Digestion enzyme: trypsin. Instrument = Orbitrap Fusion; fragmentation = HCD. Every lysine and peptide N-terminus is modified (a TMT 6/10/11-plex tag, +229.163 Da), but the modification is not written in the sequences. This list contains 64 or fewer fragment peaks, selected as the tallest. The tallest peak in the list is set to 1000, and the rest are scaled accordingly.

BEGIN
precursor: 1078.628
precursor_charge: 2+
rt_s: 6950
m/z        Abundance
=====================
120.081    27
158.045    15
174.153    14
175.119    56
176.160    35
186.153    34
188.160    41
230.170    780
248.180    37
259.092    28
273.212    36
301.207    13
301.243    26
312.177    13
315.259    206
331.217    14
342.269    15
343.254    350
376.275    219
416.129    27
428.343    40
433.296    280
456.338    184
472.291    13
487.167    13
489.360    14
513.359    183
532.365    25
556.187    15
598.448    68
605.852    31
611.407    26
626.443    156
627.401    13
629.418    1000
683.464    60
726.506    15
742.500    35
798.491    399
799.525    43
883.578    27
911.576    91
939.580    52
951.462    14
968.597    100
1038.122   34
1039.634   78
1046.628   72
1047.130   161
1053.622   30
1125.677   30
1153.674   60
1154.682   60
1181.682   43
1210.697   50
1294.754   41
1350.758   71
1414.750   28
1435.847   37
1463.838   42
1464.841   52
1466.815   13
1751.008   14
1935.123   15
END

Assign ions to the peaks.
y(4) (629.418); cleaved tag (230.170); b(6) (798.491); b(1) (343.254); y(2) (433.296); y(1) (376.275); a(1) (315.259); b(2) (456.338); b(3) (513.359); precursor-CH4SO++ isotope (1047.130); b(4) (626.443); b(8) (968.597); b(7) (911.576); b(9) (1039.634); precursor-CH4SO++ (1046.628); b(13)-CH4SO (1350.758); a(4) (598.448); b(5) (683.464); b(10) (1153.674); b(10) isotope (1154.682); b(14)-CH4SO isotope (1464.841); y(8)-CH4SO (939.580); b(11) (1210.697); y(6) (799.525); y(11)-CH4SO (1181.682); b(14)-CH4SO (1463.838); a(2) (428.343); y(5) (742.500); a(10) (1125.677); y(9)-CH4SO (1053.622); b(13) (1414.750); a(7) (883.578); y(4)-H2O (611.407); y(3) (532.365); y(14)-CH4SO (1466.815)

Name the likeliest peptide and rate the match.
* ILGLGDLGANGM[Oxidation]GIPVGK | 99%

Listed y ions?
y1, y2, y3, y4, y5 and y6.

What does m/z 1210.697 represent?
That's b(11) at m/z 1210.697, in other words the first 11 residues (ILGLGDLGANG), charge 1+.

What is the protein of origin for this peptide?
Malic enzyme (Men, Q9NIW2), residues 359 to 376; it is shared, with other genes numbering 8.

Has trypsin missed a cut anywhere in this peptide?
It has none.